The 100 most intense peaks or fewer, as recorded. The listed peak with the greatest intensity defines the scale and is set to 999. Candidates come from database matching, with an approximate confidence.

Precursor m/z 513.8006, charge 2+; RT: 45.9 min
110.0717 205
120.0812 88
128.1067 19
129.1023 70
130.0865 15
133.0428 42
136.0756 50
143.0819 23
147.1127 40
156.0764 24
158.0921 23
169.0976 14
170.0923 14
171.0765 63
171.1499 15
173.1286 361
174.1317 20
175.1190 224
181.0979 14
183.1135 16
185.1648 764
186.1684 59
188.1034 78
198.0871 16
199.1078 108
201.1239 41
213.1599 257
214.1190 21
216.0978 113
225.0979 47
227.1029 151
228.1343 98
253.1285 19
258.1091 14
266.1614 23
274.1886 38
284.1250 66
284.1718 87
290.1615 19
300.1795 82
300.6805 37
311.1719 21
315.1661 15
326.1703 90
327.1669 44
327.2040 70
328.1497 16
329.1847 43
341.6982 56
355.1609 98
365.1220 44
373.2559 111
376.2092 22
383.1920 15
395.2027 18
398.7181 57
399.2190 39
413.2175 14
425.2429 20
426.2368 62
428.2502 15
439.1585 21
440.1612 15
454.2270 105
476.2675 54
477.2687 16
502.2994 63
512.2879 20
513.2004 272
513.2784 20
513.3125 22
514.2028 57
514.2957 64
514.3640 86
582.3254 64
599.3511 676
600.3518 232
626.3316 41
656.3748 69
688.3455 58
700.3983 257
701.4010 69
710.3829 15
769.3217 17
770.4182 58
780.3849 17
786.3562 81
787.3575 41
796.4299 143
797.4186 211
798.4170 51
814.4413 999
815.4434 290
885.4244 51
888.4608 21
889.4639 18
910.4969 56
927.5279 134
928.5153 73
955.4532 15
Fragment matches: [(158.0921, "y1-NH3"), (175.1190, "y1"), (181.0979, "TP-H2O internal"), (185.1648, "a2"), (186.1684, "a2 iso1"), (188.1034, "NT-CO internal"), (198.0871, "NT-H2O internal"), (199.1078, "TP internal"), (213.1599, "b2"), (216.0978, "NT internal"), (227.1029, "PE internal"), (228.1343, "LN internal"), (274.1886, "y2"), (300.1795, "y5^2+"), (300.6805, "y5^2+ iso1"), (311.1719, "LNT-H2O internal"), (326.1703, "PEV internal"), (327.2040, "b3"), (328.1497, "TPE internal"), (329.1847, "LNT internal"), (341.6982, "y6-H2O^2+"), (373.2559, "y3"), (398.7181, "y7-H2O^2+"), (399.2190, "y7-H2O^2+ iso1"), (425.2429, "PEVV internal"), (426.2368, "LNTP internal"), (428.2502, "b4"), (502.2994, "y4"), (582.3254, "y5-NH3"), (599.3511, "y5"), (600.3518, "y5 iso1"), (700.3983, "y6"), (701.4010, "y6 iso1"), (796.4299, "y7-H2O"), (797.4186, "y7-NH3"), (798.4170, "y7-NH3 iso1"), (814.4413, "y7"), (815.4434, "y7 iso1"), (910.4969, "y8-NH3"), (927.5279, "y8")]
Peptide candidates:
1. VLNTPEVVR 99%
Modified residues: none | Precursor error: -0.3 ppm | Matched intensity: 66% | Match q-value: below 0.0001 | Source protein: EH domain-containing protein 1-like (A0A3Q7JJG3) | Position in protein: 384-392 | Precursor neutral mass: 1025.587 Da

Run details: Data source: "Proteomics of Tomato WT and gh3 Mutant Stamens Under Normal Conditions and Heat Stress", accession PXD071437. Source species: Solanum lycopersicum. Digestion enzyme: trypsin. Spectra from Q Exactive.